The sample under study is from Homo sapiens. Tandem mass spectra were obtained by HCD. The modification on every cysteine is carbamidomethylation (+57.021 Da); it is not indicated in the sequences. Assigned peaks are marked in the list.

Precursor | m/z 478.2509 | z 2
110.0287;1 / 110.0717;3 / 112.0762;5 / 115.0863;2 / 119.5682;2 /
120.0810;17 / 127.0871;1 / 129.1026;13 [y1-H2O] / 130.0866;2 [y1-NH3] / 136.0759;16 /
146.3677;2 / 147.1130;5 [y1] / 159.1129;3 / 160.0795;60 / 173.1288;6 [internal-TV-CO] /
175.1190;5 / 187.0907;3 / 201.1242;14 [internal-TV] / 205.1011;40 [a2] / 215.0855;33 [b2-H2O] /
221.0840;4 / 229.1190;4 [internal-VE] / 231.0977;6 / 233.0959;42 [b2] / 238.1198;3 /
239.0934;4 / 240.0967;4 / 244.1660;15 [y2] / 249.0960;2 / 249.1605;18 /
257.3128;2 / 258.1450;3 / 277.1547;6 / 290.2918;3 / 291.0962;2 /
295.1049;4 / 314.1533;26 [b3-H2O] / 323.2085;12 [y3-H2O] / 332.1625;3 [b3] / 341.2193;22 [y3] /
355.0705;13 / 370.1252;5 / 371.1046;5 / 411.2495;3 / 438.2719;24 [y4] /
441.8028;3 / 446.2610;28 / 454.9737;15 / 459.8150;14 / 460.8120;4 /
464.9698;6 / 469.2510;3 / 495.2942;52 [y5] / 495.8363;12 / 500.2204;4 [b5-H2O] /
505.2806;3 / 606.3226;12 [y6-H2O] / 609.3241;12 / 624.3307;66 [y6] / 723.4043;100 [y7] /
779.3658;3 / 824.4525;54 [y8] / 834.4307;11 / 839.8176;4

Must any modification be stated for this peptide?
No modifications to list.

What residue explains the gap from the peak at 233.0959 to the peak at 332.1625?
With a residue mass of 99.0684, valine (V) matches the gap of 99.0666.

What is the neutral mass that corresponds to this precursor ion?
Taking the proton mass 1.00728 off the m/z and then multiplying by 2 gives 954.487 Da.

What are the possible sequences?
#1 MTVEGPPPK: 99%

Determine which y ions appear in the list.
y1, y2, y3, y4, y5, y6, y7 and y8.

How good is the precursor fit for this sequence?
The computed m/z is 478.2495; the error is therefore +2.9 ppm.